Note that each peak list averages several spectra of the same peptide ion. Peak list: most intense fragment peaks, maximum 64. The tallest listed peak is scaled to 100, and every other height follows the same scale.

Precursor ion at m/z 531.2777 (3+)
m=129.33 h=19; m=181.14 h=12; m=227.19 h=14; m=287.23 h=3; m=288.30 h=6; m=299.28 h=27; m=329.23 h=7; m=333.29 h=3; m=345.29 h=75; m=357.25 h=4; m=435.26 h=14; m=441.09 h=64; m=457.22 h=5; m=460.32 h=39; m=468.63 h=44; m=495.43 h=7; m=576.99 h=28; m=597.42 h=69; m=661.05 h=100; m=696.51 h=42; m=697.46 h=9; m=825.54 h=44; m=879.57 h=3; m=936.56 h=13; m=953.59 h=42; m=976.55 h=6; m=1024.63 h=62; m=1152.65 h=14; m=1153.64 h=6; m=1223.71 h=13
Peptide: VATPAQAQEVHDGLR - 99%
Modified residues: none
Theoretical neutral mass: 1590.8114 Da
Explained intensity: 84%
Bond coverage: 11 of 14
Peak annotations: 661.05 is y12 2+; 345.29 is y3; 597.42 is y5; 441.09 is y12 3+; 1024.63 is y9; 825.54 is y7; 953.59 is y8; 696.51 is y6; 460.32 is y4; 576.99 is y10 2+; 299.28 is y5 2+; 1152.65 is y10; 435.26 is y12-H2O 3+; 1223.71 is y11; 936.56 is y8-NH3; 697.46 is y6 13C; 288.30 is y2; 1153.64 is y10 13C; 879.57 is b9-NH3

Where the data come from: Species of origin: Zea mays. Peptide fragmentation: HCD. The fragment scans are low resolution (about ±0.5 m/z).